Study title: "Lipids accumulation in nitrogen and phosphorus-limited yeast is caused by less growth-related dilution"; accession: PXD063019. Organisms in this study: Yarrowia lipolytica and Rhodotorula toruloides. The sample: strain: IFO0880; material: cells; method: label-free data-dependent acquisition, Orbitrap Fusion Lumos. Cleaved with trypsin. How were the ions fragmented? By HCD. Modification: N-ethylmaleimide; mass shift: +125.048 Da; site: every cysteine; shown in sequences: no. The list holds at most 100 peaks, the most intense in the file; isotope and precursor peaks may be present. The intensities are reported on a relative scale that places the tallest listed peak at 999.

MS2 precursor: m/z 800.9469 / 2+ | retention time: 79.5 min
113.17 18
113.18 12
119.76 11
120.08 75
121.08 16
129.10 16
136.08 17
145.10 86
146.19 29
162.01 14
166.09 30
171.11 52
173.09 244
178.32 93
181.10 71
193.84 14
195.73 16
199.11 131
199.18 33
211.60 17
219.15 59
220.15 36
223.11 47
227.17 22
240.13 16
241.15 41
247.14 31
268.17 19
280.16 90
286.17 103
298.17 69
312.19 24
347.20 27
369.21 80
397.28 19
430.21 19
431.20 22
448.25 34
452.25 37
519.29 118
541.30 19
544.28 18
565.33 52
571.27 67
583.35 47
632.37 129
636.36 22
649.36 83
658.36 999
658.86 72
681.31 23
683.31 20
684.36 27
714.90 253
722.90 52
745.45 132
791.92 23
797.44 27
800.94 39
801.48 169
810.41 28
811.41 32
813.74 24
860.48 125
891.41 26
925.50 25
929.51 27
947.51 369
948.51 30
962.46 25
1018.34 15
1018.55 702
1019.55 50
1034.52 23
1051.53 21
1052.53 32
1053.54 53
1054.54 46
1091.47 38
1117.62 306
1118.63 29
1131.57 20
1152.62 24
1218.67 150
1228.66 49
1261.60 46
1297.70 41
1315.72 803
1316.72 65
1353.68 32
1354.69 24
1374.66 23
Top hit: TALPTVASDILATTAR
Confidence in the match: 0.99
PTMs: none
Theoretical neutral mass: 1599.8832 Da
Error: -2.5 ppm
Share of listed intensity explained: 76%
Backbone bonds with an ion: 12 of 15
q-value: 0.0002
Termini: one end was not made by the enzyme
Explained peaks: 658.36 [y13++], 1315.72 [y13], 1018.55 [y10], 947.51 [y9], 1117.62 [y11], 714.90 [y14++], 173.09 [b2], 1218.67 [y12], 745.45 [y7], 199.11 [int(PT)], 632.37 [y6], 860.48 [y8], 519.29 [y5], 286.17 [b3], 280.16 [int(PTV-H2O)], 145.10 [a2], 649.36 [y13-H2O++], 369.21 [int(PTVA)], 658.86 [y13++ isotope], 181.10 [int(PT-H2O)], 298.17 [int(PTV)], 571.27 [int(PTVASD)], 1316.72 [y13 isotope], 565.33 [b6-H2O], 171.11 [int(VA)], 1019.55 [y10 isotope], 583.35 [b6], 448.25 [y4], 199.18 [int(IL-CO)], 1118.63 [y11 isotope], 929.51 [y9-H2O], 347.20 [y3], 312.19 [int(LPT)], 227.17 [int(IL)], 268.17 [b3-H2O]